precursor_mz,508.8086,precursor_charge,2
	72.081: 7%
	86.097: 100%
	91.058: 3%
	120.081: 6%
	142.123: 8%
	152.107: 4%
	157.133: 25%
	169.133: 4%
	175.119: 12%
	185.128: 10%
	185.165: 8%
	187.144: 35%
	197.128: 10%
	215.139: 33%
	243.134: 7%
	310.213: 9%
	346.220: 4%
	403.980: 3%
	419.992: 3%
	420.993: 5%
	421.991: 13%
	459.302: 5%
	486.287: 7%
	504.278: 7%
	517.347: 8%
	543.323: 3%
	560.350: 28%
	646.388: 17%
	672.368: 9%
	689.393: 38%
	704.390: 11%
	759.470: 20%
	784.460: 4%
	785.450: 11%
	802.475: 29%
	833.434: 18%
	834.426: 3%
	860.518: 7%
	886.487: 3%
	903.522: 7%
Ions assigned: y1 (175.119), y2 (346.220), y3 (459.302), y4 (560.350), y5 (689.393), y6 (802.475), y7 (903.522), b2 (215.139), y4-NH3 (543.323), y5-NH3 (672.368), y6-H2O (784.460), y6-NH3 (785.450), b2-H2O (197.128), b3-H2O (310.213), a2 (187.144), int(IE) (243.134), immonium L/I (86.097)
Match: LTIETIK[+43.0058]R [probable, 90%]
Precursor mass error: +0.1 ppm
Explained intensity: 63%
Bond coverage: 7 of 7
Protein: Enoyl-[acyl-carrier-protein] reductase [NADH] (fabV, Q9HZP8)
Position in protein: 120-127
Residues the ladder does not order: none

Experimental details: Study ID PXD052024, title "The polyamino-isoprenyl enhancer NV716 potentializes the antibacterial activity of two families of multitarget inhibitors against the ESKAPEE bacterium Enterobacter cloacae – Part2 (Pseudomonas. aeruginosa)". The sample was taken from Pseudomonas aeruginosa BWHPSA046. Recorded for this sample: strain: PAO1; material: total cell lysate; extract: streptavidin enrichment of desthiobiotin-clicked proteins. The sample was digested using trypsin. Which instrument? Q Exactive Plus. Fragments with a clear isotope pattern were recalculated as singly charged ions.